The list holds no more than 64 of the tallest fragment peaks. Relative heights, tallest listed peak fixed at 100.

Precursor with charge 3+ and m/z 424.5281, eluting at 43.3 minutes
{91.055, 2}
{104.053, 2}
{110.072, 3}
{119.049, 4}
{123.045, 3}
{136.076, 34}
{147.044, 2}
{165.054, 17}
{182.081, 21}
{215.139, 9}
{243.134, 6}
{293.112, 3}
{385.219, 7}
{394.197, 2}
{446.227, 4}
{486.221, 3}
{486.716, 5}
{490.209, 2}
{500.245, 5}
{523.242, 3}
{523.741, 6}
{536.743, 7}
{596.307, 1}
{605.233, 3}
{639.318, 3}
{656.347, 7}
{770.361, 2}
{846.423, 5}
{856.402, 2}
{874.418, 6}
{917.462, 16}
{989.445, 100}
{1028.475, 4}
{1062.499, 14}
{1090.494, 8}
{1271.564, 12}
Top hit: RLDDRMSDTY (very strong, 99%)
Chemical formula: C51H82N16O20S
Calculated monoisotopic mass: 1270.5612 Da
Cleavages seen: 7 of 9
Source protein: Voltage-gated potassium channel regulatory subunit KCNG3 (KCNG3, Q8TAE7)
Organism: Homo sapiens
Neutral mass: 1270.562 Da
Peak annotations:
989.445: b8
136.076: Imm-Y
182.081: y1
1062.499: a9
1271.564: precursor
1090.494: b9
385.219: b3
536.743: b9-H2O++
656.347: b5
874.418: b7
486.716: b8-NH3++
846.423: a7
500.245: b4
486.221: b8-H2O++
639.318: b5-NH3
490.209: int(DRMS)
856.402: b7-H2O
104.053: Imm-M
770.361: b6-NH3
394.197: b6++

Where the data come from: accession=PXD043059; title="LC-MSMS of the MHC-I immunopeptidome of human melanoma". Species: Homo sapiens. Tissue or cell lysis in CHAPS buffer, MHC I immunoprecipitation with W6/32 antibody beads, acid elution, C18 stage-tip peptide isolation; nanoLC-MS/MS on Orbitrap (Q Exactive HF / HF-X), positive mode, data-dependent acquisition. Recorded for this sample: extract: MHC class I immunoprecipitated peptides. Digestion enzyme: none used.